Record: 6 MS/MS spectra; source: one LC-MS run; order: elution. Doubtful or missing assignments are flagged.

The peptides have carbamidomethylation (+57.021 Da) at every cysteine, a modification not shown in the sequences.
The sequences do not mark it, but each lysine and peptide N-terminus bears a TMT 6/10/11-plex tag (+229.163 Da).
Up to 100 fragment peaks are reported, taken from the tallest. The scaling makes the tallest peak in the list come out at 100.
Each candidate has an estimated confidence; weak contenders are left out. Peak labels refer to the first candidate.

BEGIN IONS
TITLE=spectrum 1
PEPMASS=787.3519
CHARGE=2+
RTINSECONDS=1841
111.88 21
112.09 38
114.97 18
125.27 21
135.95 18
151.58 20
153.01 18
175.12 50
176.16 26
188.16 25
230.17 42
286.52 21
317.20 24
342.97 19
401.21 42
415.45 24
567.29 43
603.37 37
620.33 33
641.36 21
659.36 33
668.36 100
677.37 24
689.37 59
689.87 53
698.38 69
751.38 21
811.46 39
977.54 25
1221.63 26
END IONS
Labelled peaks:
* 175.12 = y1+
* 620.33 = y6+
* 677.37 = y7+
* 567.29 = b2+
* 659.36 = y7-H2O+
* 112.09 = immonium R-NH3
* 230.17 = intact tag
Hits:
1. T[Phospho]RS[Phospho]YGSTASVR (prob. 0.15)
2. T[Phospho]RSYGSTAS[Phospho]VR (prob. 0.10)
3. TRS[Phospho]YGSTAS[Phospho]VR (prob. 0.10)
4. T[Phospho]RSYGST[Phospho]ASVR (prob. 0.05)
Positional isomers that this scan does not fully resolve.

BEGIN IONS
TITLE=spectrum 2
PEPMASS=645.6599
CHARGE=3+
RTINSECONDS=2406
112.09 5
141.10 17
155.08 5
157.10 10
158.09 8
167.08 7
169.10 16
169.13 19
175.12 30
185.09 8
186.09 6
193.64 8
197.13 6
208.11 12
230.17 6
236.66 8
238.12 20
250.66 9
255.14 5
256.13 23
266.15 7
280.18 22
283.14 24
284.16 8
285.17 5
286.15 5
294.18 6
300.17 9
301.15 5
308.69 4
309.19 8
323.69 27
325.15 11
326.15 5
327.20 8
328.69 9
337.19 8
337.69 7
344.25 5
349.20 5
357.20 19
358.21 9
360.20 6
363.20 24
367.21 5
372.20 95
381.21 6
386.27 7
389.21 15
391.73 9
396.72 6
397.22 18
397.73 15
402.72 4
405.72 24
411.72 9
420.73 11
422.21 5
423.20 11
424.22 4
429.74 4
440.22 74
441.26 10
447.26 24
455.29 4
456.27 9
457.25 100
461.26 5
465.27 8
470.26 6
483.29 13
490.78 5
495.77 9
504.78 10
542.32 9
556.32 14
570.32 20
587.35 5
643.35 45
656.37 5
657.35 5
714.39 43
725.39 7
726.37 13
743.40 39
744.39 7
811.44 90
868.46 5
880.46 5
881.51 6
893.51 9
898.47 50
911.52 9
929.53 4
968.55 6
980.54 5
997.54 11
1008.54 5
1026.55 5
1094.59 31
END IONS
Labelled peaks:
* 175.12 = y1+
* 360.20 = y3+
* 457.25 = y4+
* 556.32 = y5+
* 643.35 = y6+
* 714.39 = y7+
* 811.44 = y8+
* 898.47 = y9+
* 997.54 = y10+
* 1094.59 = y11+
* 386.27 = b1+
* 193.64 = b1++
* 250.66 = b2++
* 587.35 = b3+
* 294.18 = b3++
* 337.69 = b4++
* 158.09 = y1-NH3+
* 286.15 = y2-NH3+
* 440.22 = y4-NH3+
* 397.22 = y8-H2O++
* 880.46 = y9-H2O+
* 483.29 = b2-NH3+
* 570.32 = b3-NH3+
* 285.17 = b3-H2O++
* 656.37 = b4-H2O+
* 657.35 = b4-NH3+
* 328.69 = b4-H2O++
* 743.40 = b5-H3PO4+
* 372.20 = b5-H3PO4++
* 420.73 = b6-H3PO4++
* 470.26 = b7-H3PO4++
* 1026.55 = b8-H3PO4+
* 141.10 = internal PA-CO
* 155.08 = internal PG
* 157.10 = internal SP-CO
* 167.08 = internal SP-H2O
* 169.10 = internal PA
* 169.13 = internal PV-CO
* 185.09 = internal SP
* 186.09 = internal GQ
* 197.13 = internal PV
* 238.12 = internal SPA-H2O
* 256.13 = internal SPA
* 266.15 = internal PVS-H2O
* 283.14 = internal PGQ
* 284.16 = internal PVS
* 112.09 = immonium R-NH3
* 230.17 = intact tag
Hits:
1. RNSSS[Phospho]PVSPASVPGQR (prob. 0.85)
2. RNSS[Phospho]SPVSPASVPGQR (prob. 0.15)
Positional isomers that this scan does not fully resolve.
Molecular formula: C74[13C]4H133N25[15N]O29P | Monoisotopic mass: 1933.9574 Da | Precursor error: +0.2 ppm | Bond coverage: 14 of 15 | Protein: Probable E3 ubiquitin-protein ligase IRF2BPL (IRF2BPL, Q9H1B7)

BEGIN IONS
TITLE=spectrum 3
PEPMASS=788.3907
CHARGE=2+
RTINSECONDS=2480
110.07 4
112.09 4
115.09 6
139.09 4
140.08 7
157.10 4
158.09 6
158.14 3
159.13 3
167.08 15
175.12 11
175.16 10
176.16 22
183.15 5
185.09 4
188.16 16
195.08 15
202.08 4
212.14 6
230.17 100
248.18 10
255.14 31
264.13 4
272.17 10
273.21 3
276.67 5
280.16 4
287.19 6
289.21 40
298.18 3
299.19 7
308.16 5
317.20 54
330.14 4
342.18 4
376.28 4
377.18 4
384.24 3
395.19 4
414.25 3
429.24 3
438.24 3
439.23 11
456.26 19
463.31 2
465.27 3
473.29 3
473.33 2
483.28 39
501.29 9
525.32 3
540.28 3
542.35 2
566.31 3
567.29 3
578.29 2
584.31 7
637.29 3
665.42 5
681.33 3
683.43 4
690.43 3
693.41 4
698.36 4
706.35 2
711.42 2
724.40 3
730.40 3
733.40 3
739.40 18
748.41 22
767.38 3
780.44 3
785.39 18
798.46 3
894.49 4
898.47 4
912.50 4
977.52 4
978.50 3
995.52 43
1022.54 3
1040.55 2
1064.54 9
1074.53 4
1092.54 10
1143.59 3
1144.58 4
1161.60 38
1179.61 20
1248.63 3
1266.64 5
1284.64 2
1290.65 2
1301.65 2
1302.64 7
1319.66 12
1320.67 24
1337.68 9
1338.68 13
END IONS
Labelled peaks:
* 175.12 = y1+
* 272.17 = y2+
* 456.26 = y4+
* 584.31 = y5+
* 698.36 = y6+
* 785.39 = y7+
* 898.47 = y8+
* 995.52 = y9+
* 317.20 = b1+
* 414.25 = b2+
* 158.09 = y1-NH3+
* 255.14 = y2-NH3+
* 342.18 = y3-NH3+
* 438.24 = y4-H2O+
* 439.23 = y4-NH3+
* 566.31 = y5-H2O+
* 567.29 = y5-NH3+
* 681.33 = y6-NH3+
* 767.38 = y7-H2O+
* 977.52 = y9-H2O+
* 978.50 = y9-NH3+
* 1064.54 = y10-H3PO4+
* 1161.60 = y11-H3PO4+
* 483.28 = b3-H3PO4+
* 693.41 = b5-H3PO4+
* 780.44 = b6-H3PO4+
* 894.49 = b7-H3PO4+
* 1022.54 = b8-H3PO4+
* 289.21 = a1+
* 739.40 = precursor-H3PO4++
* 157.10 = internal PS-CO
* 167.08 = internal PS-H2O
* 185.09 = internal PS
* 202.08 = internal SN
* 280.16 = internal PIS-H2O
* 298.18 = internal PIS
* 330.14 = internal SNQ
* 540.28 = internal PISNQ
* 112.09 = immonium R-NH3
* 230.17 = intact tag
Hits:
1. SPS[Phospho]PISNQPSPR (prob. 0.99)
Molecular formula: C61[13C]4H108N18[15N]O24P | Monoisotopic mass: 1574.7657 Da | Precursor error: +0.7 ppm | Bond coverage: 10 of 11 | Protein: TGF-beta-activated kinase 1 and MAP3K7-binding protein 3 (TAB3, Q8N5C8)

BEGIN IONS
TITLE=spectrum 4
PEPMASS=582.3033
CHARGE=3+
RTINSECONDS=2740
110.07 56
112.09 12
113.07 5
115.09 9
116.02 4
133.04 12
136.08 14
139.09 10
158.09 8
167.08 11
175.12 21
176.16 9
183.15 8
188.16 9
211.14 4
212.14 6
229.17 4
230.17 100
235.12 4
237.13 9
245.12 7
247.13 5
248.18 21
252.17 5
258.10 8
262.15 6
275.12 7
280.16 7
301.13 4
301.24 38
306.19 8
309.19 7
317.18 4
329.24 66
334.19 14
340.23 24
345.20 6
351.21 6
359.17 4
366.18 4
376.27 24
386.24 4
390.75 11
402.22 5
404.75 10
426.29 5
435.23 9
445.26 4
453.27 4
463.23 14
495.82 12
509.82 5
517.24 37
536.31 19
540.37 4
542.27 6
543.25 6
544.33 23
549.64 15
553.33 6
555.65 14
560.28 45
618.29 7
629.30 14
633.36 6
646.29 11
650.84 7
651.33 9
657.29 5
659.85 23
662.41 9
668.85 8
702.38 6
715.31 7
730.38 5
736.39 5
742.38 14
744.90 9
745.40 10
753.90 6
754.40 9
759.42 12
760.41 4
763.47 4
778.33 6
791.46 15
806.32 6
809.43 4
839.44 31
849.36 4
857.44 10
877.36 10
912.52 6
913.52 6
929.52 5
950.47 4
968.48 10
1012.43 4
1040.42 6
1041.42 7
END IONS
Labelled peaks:
* 175.12 = y1+
* 262.15 = y2+
* 463.23 = y4+
* 560.28 = y5+
* 329.24 = b1+
* 426.29 = b2+
* 340.23 = b4++
* 404.75 = b5++
* 453.27 = b6++
* 509.82 = b7++
* 742.38 = b11++
* 158.09 = y1-NH3+
* 245.12 = y2-NH3+
* 359.17 = y3-NH3+
* 542.27 = y5-H2O+
* 543.25 = y5-NH3+
* 629.30 = y6-H3PO4+
* 839.44 = y8-H3PO4+
* 968.48 = y9-H3PO4+
* 659.85 = y12-H3PO4++
* 662.41 = b4-NH3+
* 791.46 = b5-NH3+
* 544.33 = b8-H3PO4++
* 301.24 = a1+
* 549.64 = precursor-H3PO4+++
* 351.21 = internal PPR
* 112.09 = immonium R-NH3
* 230.17 = intact tag
Hits:
1. VPPREPLS[Phospho]PSNSR (prob. 0.99)
Molecular formula: C69[13C]4H123N21[15N]O25P | Monoisotopic mass: 1743.8872 Da | Precursor error: +0.5 ppm | Bond coverage: 10 of 12 | Protein: ERBB receptor feedback inhibitor 1 (ERRFI1, Q9UJM3)

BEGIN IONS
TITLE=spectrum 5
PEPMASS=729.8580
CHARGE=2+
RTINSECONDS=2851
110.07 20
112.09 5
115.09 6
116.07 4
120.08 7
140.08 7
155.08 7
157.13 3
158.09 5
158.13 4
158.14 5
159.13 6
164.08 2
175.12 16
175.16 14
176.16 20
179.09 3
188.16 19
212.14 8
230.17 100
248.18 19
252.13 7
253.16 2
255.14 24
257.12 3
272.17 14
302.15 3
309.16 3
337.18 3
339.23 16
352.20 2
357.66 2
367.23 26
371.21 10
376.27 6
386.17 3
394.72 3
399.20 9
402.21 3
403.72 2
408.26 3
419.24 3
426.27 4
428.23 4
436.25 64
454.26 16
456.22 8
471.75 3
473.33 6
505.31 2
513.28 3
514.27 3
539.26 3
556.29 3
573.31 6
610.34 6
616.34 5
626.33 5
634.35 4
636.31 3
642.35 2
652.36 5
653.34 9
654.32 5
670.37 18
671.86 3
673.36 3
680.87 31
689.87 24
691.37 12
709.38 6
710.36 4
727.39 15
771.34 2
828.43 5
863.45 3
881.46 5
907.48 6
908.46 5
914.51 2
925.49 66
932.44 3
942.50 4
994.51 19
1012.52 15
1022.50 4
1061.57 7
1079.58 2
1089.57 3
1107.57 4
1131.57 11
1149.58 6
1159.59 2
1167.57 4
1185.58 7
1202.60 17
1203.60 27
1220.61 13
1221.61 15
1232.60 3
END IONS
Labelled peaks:
* 175.12 = y1+
* 272.17 = y2+
* 419.24 = y3+
* 573.31 = y5+
* 670.37 = y6+
* 727.39 = y7+
* 828.43 = y8+
* 925.49 = y9+
* 367.23 = b1+
* 158.09 = y1-NH3+
* 255.14 = y2-NH3+
* 402.21 = y3-NH3+
* 556.29 = y5-NH3+
* 653.34 = y6-NH3+
* 710.36 = y7-NH3+
* 907.48 = y9-H2O+
* 908.46 = y9-NH3+
* 994.51 = y10-H3PO4+
* 436.25 = b2-H3PO4+
* 634.35 = b4-H3PO4+
* 691.37 = b5-H3PO4+
* 771.34 = b5-H2O+
* 386.17 = b5-H2O++
* 394.72 = b6-H3PO4++
* 942.50 = b8-H3PO4+
* 471.75 = b8-H3PO4++
* 1089.57 = b9-H3PO4+
* 339.23 = a1+
* 680.87 = precursor-H3PO4++
* 155.08 = internal GP
* 252.13 = internal GPP
* 302.15 = internal PGF
* 309.16 = internal GPPG
* 399.20 = internal PPGF
* 110.07 = immonium H
* 112.09 = immonium R-NH3
* 120.08 = immonium F
* 230.17 = intact tag
Hits:
1. HS[Phospho]PTGPPGFPR (prob. 0.99)
Molecular formula: C60[13C]4H97N17[15N]O19P | Monoisotopic mass: 1457.7020 Da | Precursor error: -0.3 ppm | Bond coverage: 9 of 10 | Protein: RNA-binding protein 10 (RBM10, P98175)

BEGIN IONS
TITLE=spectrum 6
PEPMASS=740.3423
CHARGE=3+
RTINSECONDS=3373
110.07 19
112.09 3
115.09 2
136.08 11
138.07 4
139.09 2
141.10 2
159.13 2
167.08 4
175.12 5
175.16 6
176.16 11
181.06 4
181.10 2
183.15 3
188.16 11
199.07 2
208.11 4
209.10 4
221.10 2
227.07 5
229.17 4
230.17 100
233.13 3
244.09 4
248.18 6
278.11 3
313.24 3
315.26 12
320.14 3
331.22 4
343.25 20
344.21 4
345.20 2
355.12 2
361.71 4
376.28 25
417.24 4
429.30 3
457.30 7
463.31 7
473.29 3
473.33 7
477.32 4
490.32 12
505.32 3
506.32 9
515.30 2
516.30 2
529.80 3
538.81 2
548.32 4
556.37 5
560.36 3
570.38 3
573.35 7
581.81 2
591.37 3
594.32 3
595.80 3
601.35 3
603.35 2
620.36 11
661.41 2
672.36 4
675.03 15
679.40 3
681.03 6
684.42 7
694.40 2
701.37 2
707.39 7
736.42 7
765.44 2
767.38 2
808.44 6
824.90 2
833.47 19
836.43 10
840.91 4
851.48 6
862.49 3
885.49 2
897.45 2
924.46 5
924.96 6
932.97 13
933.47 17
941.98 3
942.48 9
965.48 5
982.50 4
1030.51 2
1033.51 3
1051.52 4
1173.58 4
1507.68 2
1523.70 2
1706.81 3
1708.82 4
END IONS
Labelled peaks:
* 376.28 = y1+
* 490.32 = y2+
* 343.25 = b1+
* 506.32 = b2+
* 620.36 = b3+
* 707.39 = b4+
* 836.43 = b5+
* 965.48 = b6+
* 473.29 = y2-NH3+
* 573.35 = y3-H3PO4+
* 736.42 = y4-H3PO4+
* 833.47 = y5-H3PO4+
* 417.24 = y5-H3PO4++
* 595.80 = b8-H3PO4++
* 315.26 = a1+
* 679.40 = a4+
* 808.44 = a5+
* 112.09 = immonium R-NH3
* 136.08 = immonium Y
* 230.17 = intact tag
Hits:
1. LYNSEES[Phospho]RPYT[Phospho]NK (prob. 0.98)
Molecular formula: C85[13C]8H147N21[15N]2O35P2 | Monoisotopic mass: 2218.0114 Da | Precursor error: -2.9 ppm | Bond coverage: 8 of 12 | Protein: Cyclin-dependent kinase 12 (CDK12, Q9NYV4)

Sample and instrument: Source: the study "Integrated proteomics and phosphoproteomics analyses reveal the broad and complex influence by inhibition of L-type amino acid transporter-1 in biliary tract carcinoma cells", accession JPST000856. Sample: Homo sapiens. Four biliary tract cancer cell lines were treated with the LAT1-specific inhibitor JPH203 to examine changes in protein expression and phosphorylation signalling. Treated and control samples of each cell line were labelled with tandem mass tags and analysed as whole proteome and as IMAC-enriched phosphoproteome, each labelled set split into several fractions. Experimental condition: strain: KKU-100; material: biliary tract cancer cells; extract: IMAC phosphopeptide enrichment. Digested with trypsin. Instrument = Q Exactive.